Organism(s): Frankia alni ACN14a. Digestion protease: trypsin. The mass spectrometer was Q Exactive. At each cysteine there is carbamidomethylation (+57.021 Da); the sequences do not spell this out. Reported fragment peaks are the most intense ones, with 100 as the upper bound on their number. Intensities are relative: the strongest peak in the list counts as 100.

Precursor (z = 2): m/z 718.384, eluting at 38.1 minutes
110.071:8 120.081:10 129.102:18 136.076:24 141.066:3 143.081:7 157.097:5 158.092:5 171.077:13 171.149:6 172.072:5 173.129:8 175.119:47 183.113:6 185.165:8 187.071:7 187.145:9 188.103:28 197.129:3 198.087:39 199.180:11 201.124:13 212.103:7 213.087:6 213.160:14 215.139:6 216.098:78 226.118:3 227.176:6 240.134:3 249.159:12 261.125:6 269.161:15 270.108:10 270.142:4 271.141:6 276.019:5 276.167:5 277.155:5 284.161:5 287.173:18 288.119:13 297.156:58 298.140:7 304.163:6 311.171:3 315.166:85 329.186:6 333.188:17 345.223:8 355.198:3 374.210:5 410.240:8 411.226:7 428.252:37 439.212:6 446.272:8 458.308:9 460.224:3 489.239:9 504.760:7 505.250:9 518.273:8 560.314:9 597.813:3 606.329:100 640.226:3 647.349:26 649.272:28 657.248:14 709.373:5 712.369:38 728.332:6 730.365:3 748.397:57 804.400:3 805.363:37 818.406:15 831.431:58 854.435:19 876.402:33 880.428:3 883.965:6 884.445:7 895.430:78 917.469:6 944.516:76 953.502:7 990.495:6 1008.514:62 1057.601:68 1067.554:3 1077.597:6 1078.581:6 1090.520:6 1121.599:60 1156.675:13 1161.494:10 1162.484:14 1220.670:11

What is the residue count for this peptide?
The peptide is 13 residues long.

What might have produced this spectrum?
NTVLIM[Oxidation]TSNLGTR
Estimated confidence: firm, 99%

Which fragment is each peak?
{"y1": 175.119, "y2": 276.167, "y3": 333.188, "y4": 446.272, "y5": 560.314, "y6": 647.349, "y7": 748.397, "y8": 895.430, "y9": 1008.514, "y9^2+": 504.760, "y10": 1121.599, "y11": 1220.670, "b2": 216.098, "b3": 315.166, "b4": 428.252, "b9": 990.495, "y1-NH3": 158.092, "y8-CH4SO": 831.431, "y8-H2O^2+": 439.212, "y9-CH4SO": 944.516, "y10-CH4SO": 1057.601, "y11-CH4SO": 1156.675, "b2-H2O": 198.087, "b3-H2O": 297.156, "b3-NH3": 298.140, "b4-H2O": 410.240, "b4-NH3": 411.226, "a2": 188.103, "a3": 287.173, "prec-H2O^2+": 709.373, "int. TV-CO": 173.129, "int. TV-H2O": 183.113, "int. VL-CO": 185.165, "int. LI-CO": 199.180, "int. TV": 201.124, "int. VL": 213.160, "int. LI": 227.176, "int. IM[Oxidation]": 261.125, "int. LIM[Oxidation]": 374.210}

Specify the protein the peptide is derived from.
ATP-dependent protease, Hsp 100, part of multi-chaperone system with DnaK, DnaJ, and GrpE (clpB, Q0RB85), residues 656 to 668.

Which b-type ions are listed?
b2, b3, b4 and b9.

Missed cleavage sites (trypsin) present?
No site was missed.